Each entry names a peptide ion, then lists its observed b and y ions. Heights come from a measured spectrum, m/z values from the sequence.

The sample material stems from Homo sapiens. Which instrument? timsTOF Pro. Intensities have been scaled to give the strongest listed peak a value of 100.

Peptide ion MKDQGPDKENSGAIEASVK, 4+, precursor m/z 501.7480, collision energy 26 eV
323.692 52 y6++
333.213 61 y3
375.170 36 b3
404.250 52 y4
503.228 39 b4
533.293 100 y5
572.259 87 b10++
615.775 43 b11++
644.285 88 b12++
646.377 51 y6
679.804 50 b13++
717.414 34 y7
772.329 44 b7
774.436 45 y8
900.424 58 b8

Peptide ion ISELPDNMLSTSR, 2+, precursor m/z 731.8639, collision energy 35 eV
262.151 18 y2
330.166 48 b3
443.250 13 b4
450.231 24 y4
563.315 34 y5
694.355 26 y6
808.398 30 y7
923.425 18 y8
1020.478 100 y9
1133.562 21 y10
1262.604 20 y11

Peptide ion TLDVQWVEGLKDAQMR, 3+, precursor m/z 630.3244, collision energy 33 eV
330.166 74 b3
431.234 60 y7++
434.218 69 y3
459.745 100 y8++
505.255 47 y4
524.266 65 y9++
557.293 27 b5
573.800 54 y10++
620.282 19 y5
666.840 74 y11++
730.869 19 y12++
748.377 77 y6
780.404 56 y13++
837.917 96 y14++
861.461 18 y7
894.459 28 y15++
918.483 80 y8
1047.525 53 y9
1146.594 59 y10
1332.673 22 y11

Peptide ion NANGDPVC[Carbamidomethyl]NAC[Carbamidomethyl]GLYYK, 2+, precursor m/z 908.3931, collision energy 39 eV
357.152 69 b4
472.179 71 b5
668.300 100 b7
803.376 71 y6
874.413 21 y7
942.373 43 b9
1148.486 35 y9
1247.555 30 y10
1344.608 24 y11

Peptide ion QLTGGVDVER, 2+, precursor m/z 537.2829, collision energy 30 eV
304.162 19 y2
343.198 31 b3
400.219 20 b4
403.230 25 y3
457.241 33 b5
518.257 55 y4
556.309 45 b6
617.325 12 y5
674.347 33 y6
731.368 50 y7
832.416 100 y8
945.500 10 y9

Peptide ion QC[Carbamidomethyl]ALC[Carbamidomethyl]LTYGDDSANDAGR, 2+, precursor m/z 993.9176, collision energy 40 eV
289.096 32 b2
360.134 30 b3
418.204 57 y4
473.218 47 b4
532.247 35 y5
603.284 34 y6
633.248 100 b5
690.317 48 y7
746.332 33 b6
805.344 40 y8
847.380 45 b7
920.370 5 y9
977.392 39 y10
1010.443 5 b8
1140.455 37 y11
1241.503 50 y12
1354.587 32 y13
1514.618 27 y14

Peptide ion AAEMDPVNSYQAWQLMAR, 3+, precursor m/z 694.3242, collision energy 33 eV
246.156 83 y2
272.124 40 b3
377.197 35 y3
402.713 62 y6++
403.165 59 b4
490.281 93 y4
502.261 40 y8++
518.192 36 b5
615.244 33 b6
618.339 66 y5
627.308 39 y10++
714.313 9 b7
782.390 46 y13++
804.419 30 y6
828.356 20 b8
875.456 100 y7
915.388 33 b9
1003.514 13 y8
1206.510 35 b11
1253.609 17 y10
1277.547 24 b12
1367.652 38 y11